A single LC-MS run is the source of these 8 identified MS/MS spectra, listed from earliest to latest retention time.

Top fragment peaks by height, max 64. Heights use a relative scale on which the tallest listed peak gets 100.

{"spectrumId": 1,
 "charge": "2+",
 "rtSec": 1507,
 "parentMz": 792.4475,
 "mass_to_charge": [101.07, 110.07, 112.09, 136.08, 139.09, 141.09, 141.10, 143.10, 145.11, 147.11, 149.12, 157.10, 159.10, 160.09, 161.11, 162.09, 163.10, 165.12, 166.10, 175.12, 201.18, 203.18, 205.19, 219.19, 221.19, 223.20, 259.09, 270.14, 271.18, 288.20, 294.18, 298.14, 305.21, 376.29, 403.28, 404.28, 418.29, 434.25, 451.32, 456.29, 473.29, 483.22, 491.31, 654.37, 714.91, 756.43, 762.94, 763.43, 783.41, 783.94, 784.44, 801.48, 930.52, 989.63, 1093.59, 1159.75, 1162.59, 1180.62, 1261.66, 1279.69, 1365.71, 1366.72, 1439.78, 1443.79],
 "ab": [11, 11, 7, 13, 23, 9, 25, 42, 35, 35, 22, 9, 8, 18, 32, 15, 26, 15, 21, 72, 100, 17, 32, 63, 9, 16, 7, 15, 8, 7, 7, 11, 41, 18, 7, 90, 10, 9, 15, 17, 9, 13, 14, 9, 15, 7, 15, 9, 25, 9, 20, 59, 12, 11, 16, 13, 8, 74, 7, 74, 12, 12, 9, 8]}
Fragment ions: {"y1+ +R": 175.12, "y2+ +L": 288.20, "y7+": 801.48, "y8+ +E": 930.52, "y9+ +Y": 1093.59, "y10+ +S": 1180.62, "b1+ +(+304.21)-V": 404.28, "b2+ +S": 491.31, "b3+ +Y": 654.37, "b4+ +E": 783.41, "y2-NH3+": 271.18, "y10-H2O+": 1162.59, "b2-H2O+": 473.29, "a1+": 376.29, "parent-NH3++": 783.94, "R-NH3 immonium": 112.09, "Y immonium": 136.08, "intact tag": 305.21}
Rank 1: (+304.21)-VSYEPITTTLR [99%]

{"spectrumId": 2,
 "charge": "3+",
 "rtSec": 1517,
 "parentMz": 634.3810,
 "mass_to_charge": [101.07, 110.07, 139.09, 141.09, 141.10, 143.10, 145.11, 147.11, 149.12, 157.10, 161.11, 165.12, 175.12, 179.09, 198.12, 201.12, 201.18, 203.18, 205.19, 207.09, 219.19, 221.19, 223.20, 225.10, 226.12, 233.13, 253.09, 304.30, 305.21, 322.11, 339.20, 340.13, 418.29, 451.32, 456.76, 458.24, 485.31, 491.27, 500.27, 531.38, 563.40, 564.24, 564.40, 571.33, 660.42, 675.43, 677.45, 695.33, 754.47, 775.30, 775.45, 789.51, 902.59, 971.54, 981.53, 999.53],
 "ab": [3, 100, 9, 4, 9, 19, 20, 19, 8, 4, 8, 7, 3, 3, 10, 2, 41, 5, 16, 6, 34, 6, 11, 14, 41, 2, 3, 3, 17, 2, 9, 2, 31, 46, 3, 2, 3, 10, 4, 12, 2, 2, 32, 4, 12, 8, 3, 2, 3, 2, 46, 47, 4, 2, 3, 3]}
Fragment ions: {"y1+ +K(+304.21)": 451.32, "y2+ +I": 564.40, "y4+ +PQ": 789.51, "y5+ +L": 902.59, "b1+ +(+304.21)-I": 418.29, "b2+ +L": 531.38, "b3+ +E": 660.42, "b4+ +D": 775.45, "b5++ +H": 456.76, "b6+ +S": 999.53, "b6++": 500.27, "y3-NH3+": 675.43, "b6-H2O+": 981.53, "b6-H2O++": 491.27, "a6+": 971.54, "int. PQ-CO": 198.12, "int. SL": 201.12, "int. HS-H2O": 207.09, "int. HS": 225.10, "int. PQ": 226.12, "int. DH": 253.09, "int. DHS-H2O": 322.11, "int. LPQ": 339.20, "int. DHS": 340.13, "Q immonium": 101.07, "H immonium": 110.07, "intact tag": 305.21}
Rank 1: (+304.21)-ILEDHSLPQIK(+304.21) [99%]

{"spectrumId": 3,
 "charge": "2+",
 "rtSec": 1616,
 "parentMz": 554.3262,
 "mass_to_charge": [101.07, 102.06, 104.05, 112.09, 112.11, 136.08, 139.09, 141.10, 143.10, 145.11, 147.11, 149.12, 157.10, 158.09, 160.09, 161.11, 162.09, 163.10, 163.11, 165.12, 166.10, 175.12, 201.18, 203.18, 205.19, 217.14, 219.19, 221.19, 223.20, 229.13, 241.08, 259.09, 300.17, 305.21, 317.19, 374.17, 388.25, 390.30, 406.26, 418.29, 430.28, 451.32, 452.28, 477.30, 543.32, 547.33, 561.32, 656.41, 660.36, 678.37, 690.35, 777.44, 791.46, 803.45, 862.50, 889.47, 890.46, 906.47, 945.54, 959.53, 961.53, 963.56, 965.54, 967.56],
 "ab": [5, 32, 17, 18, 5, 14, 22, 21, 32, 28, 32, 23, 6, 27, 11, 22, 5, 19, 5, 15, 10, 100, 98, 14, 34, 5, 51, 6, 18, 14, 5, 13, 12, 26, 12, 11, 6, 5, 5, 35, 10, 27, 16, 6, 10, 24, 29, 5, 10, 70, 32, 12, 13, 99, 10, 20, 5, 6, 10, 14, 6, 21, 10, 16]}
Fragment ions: {"y1+ +R": 175.12, "y3+ +AA": 317.19, "y4+ +L": 430.28, "y5+ +M": 561.32, "y6+ +E": 690.35, "b1+ +(+304.21)-L": 418.29, "b2+ +E": 547.33, "b3+ +M": 678.37, "b4+ +L": 791.46, "b5+ +A": 862.50, "y1-NH3+": 158.09, "y2-NH3+": 229.13, "y3-NH3+": 300.17, "b3-H2O+": 660.36, "a1+": 390.30, "int. EML": 374.17, "E immonium": 102.06, "M immonium": 104.05, "R-NH3 immonium": 112.09, "intact tag": 305.21}
Rank 1: (+304.21)-LEMLAAR [99%]

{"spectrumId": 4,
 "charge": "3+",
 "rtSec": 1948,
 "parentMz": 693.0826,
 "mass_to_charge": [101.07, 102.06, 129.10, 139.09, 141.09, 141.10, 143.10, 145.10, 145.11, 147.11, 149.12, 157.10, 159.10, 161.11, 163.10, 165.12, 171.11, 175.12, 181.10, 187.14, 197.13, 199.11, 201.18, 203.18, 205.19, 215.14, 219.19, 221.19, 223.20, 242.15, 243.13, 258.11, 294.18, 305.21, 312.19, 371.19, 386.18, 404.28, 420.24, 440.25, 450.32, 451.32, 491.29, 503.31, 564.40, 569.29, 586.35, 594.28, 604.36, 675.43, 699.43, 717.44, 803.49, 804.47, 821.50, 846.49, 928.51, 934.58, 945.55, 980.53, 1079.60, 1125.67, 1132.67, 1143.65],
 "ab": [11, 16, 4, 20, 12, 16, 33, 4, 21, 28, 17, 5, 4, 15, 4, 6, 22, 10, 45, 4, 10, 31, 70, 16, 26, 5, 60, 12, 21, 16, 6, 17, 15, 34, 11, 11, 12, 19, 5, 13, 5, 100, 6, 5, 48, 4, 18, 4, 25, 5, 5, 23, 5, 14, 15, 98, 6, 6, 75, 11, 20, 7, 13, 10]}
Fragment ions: {"y1+ +K(+304.21)": 451.32, "y2+ +L": 564.40, "y4+ +QE": 821.50, "y5+ +L": 934.58, "y7+ +PT": 1132.67, "b2+ +(+304.21)-PT": 503.31, "b3+ +T": 604.36, "b4+ +L": 717.44, "b5+ +E": 846.49, "b6+ +V": 945.55, "b8+ +PT": 1143.65, "y3-H2O+": 675.43, "y4-H2O+": 803.49, "y4-NH3+": 804.47, "b3-H2O+": 586.35, "b4-H2O+": 699.43, "int. PTL-H2O": 294.18, "int. PTL": 312.19, "int. LQE": 371.19, "int. PTLQ": 440.25, "int. PTLQE": 569.29, "Q immonium": 101.07, "E immonium": 102.06, "intact tag": 305.21}
Rank 1: (+304.21)-PTTLEVPTLQELK(+304.21) [99%]

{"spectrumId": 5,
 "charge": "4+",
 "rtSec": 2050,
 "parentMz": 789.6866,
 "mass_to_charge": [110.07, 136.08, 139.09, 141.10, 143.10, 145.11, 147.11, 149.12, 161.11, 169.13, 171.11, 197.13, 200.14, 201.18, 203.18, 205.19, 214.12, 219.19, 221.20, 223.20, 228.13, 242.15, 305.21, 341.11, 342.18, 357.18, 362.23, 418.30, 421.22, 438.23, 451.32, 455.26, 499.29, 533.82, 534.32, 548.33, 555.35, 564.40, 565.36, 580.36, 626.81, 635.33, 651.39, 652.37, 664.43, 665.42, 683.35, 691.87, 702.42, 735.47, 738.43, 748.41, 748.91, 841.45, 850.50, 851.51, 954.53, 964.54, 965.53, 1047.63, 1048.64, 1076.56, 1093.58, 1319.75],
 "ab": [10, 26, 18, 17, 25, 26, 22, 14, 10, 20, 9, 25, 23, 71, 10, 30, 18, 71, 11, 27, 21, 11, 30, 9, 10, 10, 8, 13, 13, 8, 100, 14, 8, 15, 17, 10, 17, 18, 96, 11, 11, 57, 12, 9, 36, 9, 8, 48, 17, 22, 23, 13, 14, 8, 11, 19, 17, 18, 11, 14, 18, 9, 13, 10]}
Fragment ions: {"y1+ +K(+304.21)": 451.32, "y2+ +N": 565.36, "y3+ +V": 664.43, "y4+ +A": 735.47, "y5+ +D": 850.50, "y6+ +N": 964.54, "y7+ +E": 1093.58, "b1+ +(+304.21)-G": 362.23, "b2+ +H": 499.29, "b5+ +LDN": 841.45, "b5++": 421.22, "b6+ +I": 954.53, "b9++ +SNN": 635.33, "b10++ +L": 691.87, "b11++ +L": 748.41, "y2-NH3+": 548.33, "y7-NH3+": 1076.56, "b9-NH3++": 626.81, "b10-NH3++": 683.35, "int. GAV": 228.13, "int. IGA": 242.15, "int. NNL": 342.18, "int. NIE": 357.18, "int. NNLL": 455.26, "H immonium": 110.07, "intact tag": 305.21, "b11++ isotope": 748.91}
Rank 1: (+304.21)-GHLDNISNNLLIGAVNIENDAVNK(+304.21) [99%]
Likely co-fragmented peptide: (+304.21)-IHFPLATYAPVISAEK(+304.21) (3+), giving b2+ 555.35, y2+ 580.36, y3+ 651.39, b3+ 702.42, y4+ 738.43, y5+ 851.51, y7+ 1047.63

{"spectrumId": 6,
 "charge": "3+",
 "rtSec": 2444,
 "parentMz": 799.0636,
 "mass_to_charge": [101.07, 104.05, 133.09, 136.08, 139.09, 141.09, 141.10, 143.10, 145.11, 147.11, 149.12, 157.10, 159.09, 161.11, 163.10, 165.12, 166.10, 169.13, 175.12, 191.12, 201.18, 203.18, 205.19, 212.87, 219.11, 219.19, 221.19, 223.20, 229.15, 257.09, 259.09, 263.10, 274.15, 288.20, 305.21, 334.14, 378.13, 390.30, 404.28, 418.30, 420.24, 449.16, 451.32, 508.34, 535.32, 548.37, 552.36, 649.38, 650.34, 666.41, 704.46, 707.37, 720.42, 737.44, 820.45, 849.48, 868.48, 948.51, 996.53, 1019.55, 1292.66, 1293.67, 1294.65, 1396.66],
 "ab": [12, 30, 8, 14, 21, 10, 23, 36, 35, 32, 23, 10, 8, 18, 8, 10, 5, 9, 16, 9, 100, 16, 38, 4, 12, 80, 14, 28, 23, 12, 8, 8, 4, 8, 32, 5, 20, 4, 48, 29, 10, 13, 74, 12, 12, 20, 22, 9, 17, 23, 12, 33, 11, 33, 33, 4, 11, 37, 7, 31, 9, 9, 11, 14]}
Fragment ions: {"y1+ +K(+304.21)": 451.32, "y2+ +T": 552.36, "y3+ +N": 666.41, "y4+ +A": 737.44, "y5+ +M": 868.48, "b1+ +(+304.21)-V": 404.28, "b2+ +M": 535.32, "b3+ +D": 650.34, "b4+ +G": 707.37, "b5+ +L": 820.45, "b6+ +Q": 948.51, "b7+ +A": 1019.55, "b10+ +FDD": 1396.66, "y3-NH3+": 649.38, "y4-NH3+": 720.42, "int. AFD": 334.14, "int. FDD": 378.13, "int. AFDD": 449.16, "Q immonium": 101.07, "M immonium": 104.05, "intact tag": 305.21}
Rank 1: (+304.21)-VMDGLQAFDDMMANTK(+304.21) [99%]

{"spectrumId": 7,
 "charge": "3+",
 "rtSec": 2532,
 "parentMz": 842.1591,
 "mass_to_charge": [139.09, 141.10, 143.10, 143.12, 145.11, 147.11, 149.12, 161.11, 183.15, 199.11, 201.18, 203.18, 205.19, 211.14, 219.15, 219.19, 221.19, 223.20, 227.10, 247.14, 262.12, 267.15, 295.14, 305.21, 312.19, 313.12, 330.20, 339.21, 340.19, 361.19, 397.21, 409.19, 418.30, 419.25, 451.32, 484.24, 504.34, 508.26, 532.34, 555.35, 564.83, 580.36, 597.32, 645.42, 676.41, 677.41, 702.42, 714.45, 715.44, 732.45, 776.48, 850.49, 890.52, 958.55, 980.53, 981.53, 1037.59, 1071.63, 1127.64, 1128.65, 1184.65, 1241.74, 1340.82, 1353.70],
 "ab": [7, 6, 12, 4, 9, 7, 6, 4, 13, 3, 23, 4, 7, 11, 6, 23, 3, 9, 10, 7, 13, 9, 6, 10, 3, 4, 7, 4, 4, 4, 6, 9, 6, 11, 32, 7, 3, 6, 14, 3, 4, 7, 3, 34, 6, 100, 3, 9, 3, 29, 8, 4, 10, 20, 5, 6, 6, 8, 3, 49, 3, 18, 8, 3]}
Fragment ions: {"y1+ +K(+304.21)": 451.32, "y2+ +E": 580.36, "y3+ +P": 677.41, "y3++": 339.21, "y4+ +V": 776.48, "y5+ +N": 890.52, "y6+ +F": 1037.59, "y7+ +F": 1184.65, "b1+ +(+304.21)-N": 419.25, "b2+ +L": 532.34, "b3+ +I": 645.42, "b4+ +S": 732.45, "b6+ +PE": 958.55, "b7+ +L": 1071.63, "b8+ +G": 1128.65, "b9+ +I": 1241.74, "b10+ +V": 1340.82, "y3-H2O++": 330.20, "b4-H2O+": 714.45, "a2+": 504.34, "int. PE-CO": 199.11, "int. VF-CO": 219.15, "int. PE": 227.10, "int. VF": 247.14, "int. FN": 262.12, "int. FF-CO": 267.15, "int. FF": 295.14, "int. PEL": 340.19, "int. FNV": 361.19, "int. PELG": 397.21, "int. FFN": 409.19, "int. VFFN": 508.26, "intact tag": 305.21}
Rank 1: (+304.21)-NLISPELGIVFFNVPEK(+304.21) [99%]

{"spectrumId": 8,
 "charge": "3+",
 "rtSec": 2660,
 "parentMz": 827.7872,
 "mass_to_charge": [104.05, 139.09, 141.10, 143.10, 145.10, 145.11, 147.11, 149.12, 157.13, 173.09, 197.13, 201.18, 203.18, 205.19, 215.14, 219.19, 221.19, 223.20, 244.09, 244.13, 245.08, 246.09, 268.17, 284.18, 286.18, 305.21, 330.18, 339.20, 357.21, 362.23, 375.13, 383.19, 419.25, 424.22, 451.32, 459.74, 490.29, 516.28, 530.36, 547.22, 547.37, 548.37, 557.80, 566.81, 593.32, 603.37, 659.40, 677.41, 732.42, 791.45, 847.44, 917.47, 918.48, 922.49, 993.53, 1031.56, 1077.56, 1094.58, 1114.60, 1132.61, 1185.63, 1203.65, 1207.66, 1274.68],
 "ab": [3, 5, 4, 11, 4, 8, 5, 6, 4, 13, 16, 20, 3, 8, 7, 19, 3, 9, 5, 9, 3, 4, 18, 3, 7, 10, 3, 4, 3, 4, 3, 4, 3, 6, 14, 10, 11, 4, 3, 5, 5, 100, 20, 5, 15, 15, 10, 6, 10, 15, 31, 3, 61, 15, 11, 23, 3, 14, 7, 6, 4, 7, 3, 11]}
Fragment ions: {"y1+ +K(+304.21)": 451.32, "y2+ +P": 548.37, "y3+ +E": 677.41, "y4+ +N": 791.45, "y5+ +M": 922.49, "y6+ +A": 993.53, "y7+ +T": 1094.58, "y8+ +I": 1207.66, "b1+ +(+304.21)-G": 362.23, "b2+ +G": 419.25, "b3+ +A": 490.29, "b4+ +L": 603.37, "b5+ +E": 732.42, "b6+ +D": 847.44, "b7+ +A": 918.48, "b8+ +I": 1031.56, "b9+ +T": 1132.61, "b10+ +A": 1203.65, "b11+ +A": 1274.68, "y2-H2O+": 530.36, "y3-H2O+": 659.40, "y7-NH3+": 1077.56, "b9-H2O+": 1114.60, "b10-H2O+": 1185.63, "int. TA-CO": 145.10, "int. TA": 173.09, "int. IT-H2O": 197.13, "int. IT": 215.14, "int. NE": 244.09, "int. TAA": 244.13, "int. ED": 245.08, "int. MN": 246.09, "int. AIT-H2O": 268.17, "int. AIT": 286.18, "int. AITA": 357.21, "int. MNE": 375.13, "M immonium": 104.05, "intact tag": 305.21}
Rank 1: (+304.21)-GGALEDAITAAITAMNEPK(+304.21) [99%]

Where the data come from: Origin (species): Acanthochromis polyacanthus. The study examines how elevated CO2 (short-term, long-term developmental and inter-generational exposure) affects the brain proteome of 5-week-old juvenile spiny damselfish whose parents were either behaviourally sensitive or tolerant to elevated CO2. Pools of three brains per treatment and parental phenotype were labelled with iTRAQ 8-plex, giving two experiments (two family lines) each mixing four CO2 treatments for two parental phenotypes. Conditions of this sample: material: whole brain; time: juvenile, 5 weeks old; extract: protein, tryptic peptides, SCX fractionated; mixed channels: control and elevated CO2 (short-term, long-term, inter-generational) for sensitive and tolerant parental phenotypes. The enzyme used for digestion was trypsin. Which instrument? Q Exactive HF.